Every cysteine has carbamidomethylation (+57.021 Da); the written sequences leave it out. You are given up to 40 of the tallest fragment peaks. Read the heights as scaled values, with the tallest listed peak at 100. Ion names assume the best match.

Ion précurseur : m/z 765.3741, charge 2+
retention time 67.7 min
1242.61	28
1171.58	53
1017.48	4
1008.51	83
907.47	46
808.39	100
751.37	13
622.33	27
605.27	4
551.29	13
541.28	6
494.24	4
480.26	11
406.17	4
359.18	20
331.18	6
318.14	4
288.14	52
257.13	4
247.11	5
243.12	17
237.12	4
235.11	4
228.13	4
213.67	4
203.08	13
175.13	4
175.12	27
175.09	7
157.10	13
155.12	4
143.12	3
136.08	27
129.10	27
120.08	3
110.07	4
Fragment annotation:
808.39: y8
1008.51: y10
1171.58: y11
288.14: b3
907.47: y9
1242.61: y12
129.10: a2
622.33: y6
175.12: y1
136.08: imm. Y
359.18: b4
157.10: b2
203.08: int MA
551.29: y5
751.37: y7
480.26: y4
175.09: int MA-CO
331.18: a4
235.11: int AY
605.27: b6-H2O
120.08: imm. F
Peptide call: GVMAYTVGEAAGTFR 99%
Theoretical neutral mass: 1528.7344 Da
Error: -0.5 ppm
Share of listed intensity explained: 89%
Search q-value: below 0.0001
Neutral mass: 1528.734 Da
Order not fixed by the main ion series: G1-V2, G12-F14

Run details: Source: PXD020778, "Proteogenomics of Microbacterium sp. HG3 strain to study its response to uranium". Biological source: Microbacterium sp. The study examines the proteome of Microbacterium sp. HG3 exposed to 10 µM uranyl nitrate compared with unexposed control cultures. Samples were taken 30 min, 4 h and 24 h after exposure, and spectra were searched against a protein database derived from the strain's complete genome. The peptides come from proteins digested with trypsin. Which instrument? Q Exactive HF.